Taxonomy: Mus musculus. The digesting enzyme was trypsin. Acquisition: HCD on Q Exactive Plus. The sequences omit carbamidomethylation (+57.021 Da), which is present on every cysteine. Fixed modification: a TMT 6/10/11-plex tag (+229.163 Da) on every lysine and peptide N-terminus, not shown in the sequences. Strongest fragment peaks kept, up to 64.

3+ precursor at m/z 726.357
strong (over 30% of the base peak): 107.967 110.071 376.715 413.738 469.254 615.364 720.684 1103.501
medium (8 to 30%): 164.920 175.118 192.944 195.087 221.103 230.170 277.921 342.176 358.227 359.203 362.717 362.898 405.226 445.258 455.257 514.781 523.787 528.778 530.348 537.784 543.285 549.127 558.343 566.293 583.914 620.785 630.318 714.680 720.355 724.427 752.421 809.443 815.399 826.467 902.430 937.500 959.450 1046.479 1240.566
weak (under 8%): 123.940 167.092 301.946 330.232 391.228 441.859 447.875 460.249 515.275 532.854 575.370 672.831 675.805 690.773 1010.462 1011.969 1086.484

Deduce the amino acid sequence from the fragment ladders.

At charge 3+, a precursor m/z of 726.357 gives a neutral mass of 2176.049 Da.

Stepping through the y ions from the C-terminus, beginning from water plus a proton (19.018):
y1 175.118: +156.100 = R
y3 359.203: +184.085 = perhaps P + S (order unknown)
y5 543.285: +184.082 = perhaps P + S (order unknown)
y6 630.318: +87.033 = S
y8 815.399: +185.081 = perhaps A + N, or G + Q (order unknown)
y9 902.430: +87.031 = S
y10 959.450: +57.020 = G
y11 1046.479: +87.029 = S
y12 1103.501: +57.022 = G
y13 1240.566: +137.065 = H
Gap between the last y ion and the whole peptide (MH+): 936.49 = a stretch of undetermined residues

Reading from the N-terminal end, the b series starts at a proton (1.007):
b1 358.227: +357.220 = Q with the terminal +229.16
b2 445.258: +87.031 = S
b3 558.343: +113.085 = L/I
b4 615.364: +57.021 = G
b5 752.421: +137.057 = H
b6 809.443: +57.022 = G
b7 937.500: +128.057 = Q

Result: QSLGHGQHGSGS[185.081]S[184.082][184.085]R, incomplete where a mass is shown. Read L as L or I.

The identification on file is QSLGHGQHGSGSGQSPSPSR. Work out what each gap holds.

185.081 = GQ (calculated 185.080)
184.082 = PS (calculated 184.085)
184.085 = PS (calculated 184.085)
Calculated mass 2176.057 Da; observed 2176.049 Da.

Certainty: firm, 99%
Ions assigned: 110.071 -> Imm-H, 167.092 -> int GH-CO, 175.118 -> y1, 195.087 -> int GH, 230.170 -> cleaved tag, 330.232 -> a1, 342.176 -> y3-NH3, 358.227 -> b1, 359.203 -> y3, 376.715 -> b5(2+), 405.226 -> b6(2+), 445.258 -> b2, 460.249 -> b7-H2O(2+), 469.254 -> b7(2+), 528.778 -> b8-H2O(2+), 530.348 -> a3, 537.784 -> b8(2+), 543.285 -> y5, 558.343 -> b3, 566.293 -> b9(2+), 615.364 -> b4, 620.785 -> y13(2+), 630.318 -> y6, 672.831 -> b12-H2O(2+), 675.805 -> y14-H2O(2+), 720.355 -> prec-H2O(3+), 720.684 -> prec-NH3(3+), 724.427 -> a5, 752.421 -> b5, 809.443 -> b6, 815.399 -> y8, 902.430 -> y9, 937.500 -> b7, 959.450 -> y10, 1046.479 -> y11, 1086.484 -> y12-NH3, 1103.501 -> y12, 1240.566 -> y13